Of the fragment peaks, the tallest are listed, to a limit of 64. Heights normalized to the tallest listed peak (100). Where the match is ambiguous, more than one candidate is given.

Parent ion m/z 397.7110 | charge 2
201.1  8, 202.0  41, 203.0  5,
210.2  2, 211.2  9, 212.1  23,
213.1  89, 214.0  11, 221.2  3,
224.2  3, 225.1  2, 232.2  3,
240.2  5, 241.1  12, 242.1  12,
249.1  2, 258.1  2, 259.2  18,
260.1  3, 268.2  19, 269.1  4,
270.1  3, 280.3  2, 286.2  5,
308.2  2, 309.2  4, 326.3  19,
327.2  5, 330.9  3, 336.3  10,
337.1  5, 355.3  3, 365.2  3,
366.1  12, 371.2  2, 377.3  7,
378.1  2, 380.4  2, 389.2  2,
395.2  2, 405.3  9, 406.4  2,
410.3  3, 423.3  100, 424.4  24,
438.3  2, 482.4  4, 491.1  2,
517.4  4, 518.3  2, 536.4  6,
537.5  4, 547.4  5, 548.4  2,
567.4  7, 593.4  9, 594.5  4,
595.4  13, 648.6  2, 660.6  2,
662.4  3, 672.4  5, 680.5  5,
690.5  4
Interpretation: NSGLPLGH
Estimated confidence: firm, 99%
Mods: none
Formula: C34H55N11O11
Calculated monoisotopic mass: 793.4083 Da
Share of listed intensity explained: 60%
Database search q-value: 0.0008
Precursor neutral mass: 793.407 Da
Termini: one end was not made by the enzyme
Order taken from the database: G7-H8
Fragment ions:
201.1  8 <unknown>, 202.0  41 <b2>, 203.0  5 <unknown>,
210.2  2 <unknown>, 211.2  9 <unknown>, 212.1  23 <y4++>,
213.1  89 <y2>, 214.0  11 <unknown>, 221.2  3 <unknown>,
224.2  3 <unknown>, 225.1  2 <unknown>, 232.2  3 <unknown>,
240.2  5 <unknown>, 241.1  12 <b3-H2O>, 242.1  12 <unknown>,
249.1  2 <unknown>, 258.1  2 <unknown>, 259.2  18 <b3>,
260.1  3 <unknown>, 268.2  19 <unknown>, 269.1  4 <unknown>,
270.1  3 <unknown>, 280.3  2 <unknown>, 286.2  5 <unknown>,
308.2  2 <unknown>, 309.2  4 <unknown>, 326.3  19 <y3>,
327.2  5 <unknown>, 330.9  3 <unknown>, 336.3  10 <unknown>,
337.1  5 <unknown>, 355.3  3 <b4-NH3>, 365.2  3 <unknown>,
366.1  12 <unknown>, 371.2  2 <unknown>, 377.3  7 <unknown>,
378.1  2 <unknown>, 380.4  2 <unknown>, 389.2  2 <unknown>,
395.2  2 <unknown>, 405.3  9 <unknown>, 406.4  2 <unknown>,
410.3  3 <unknown>, 423.3  100 <y4>, 424.4  24 <y4 iso1>,
438.3  2 <unknown>, 482.4  4 <unknown>, 491.1  2 <unknown>,
517.4  4 <unknown>, 518.3  2 <unknown>, 536.4  6 <y5>,
537.5  4 <unknown>, 547.4  5 <unknown>, 548.4  2 <unknown>,
567.4  7 <unknown>, 593.4  9 <y6>, 594.5  4 <y6 iso1>,
595.4  13 <unknown>, 648.6  2 <unknown>, 660.6  2 <unknown>,
662.4  3 <y7-H2O>, 672.4  5 <unknown>, 680.5  5 <y7>,
690.5  4 <unknown>

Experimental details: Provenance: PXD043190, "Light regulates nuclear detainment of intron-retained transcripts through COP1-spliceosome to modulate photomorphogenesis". Sample origin: Arabidopsis thaliana. Sample conditions: genotype: DCS4 overexpression (Flag tag); treatment: immunoprecipitation bait DCS4 (Flag tag). Proteolysis was carried out with trypsin. Note that the data were acquired on Orbitrap Fusion with HCD fragmentation. Fragment m/z values are accurate only to about 0.5.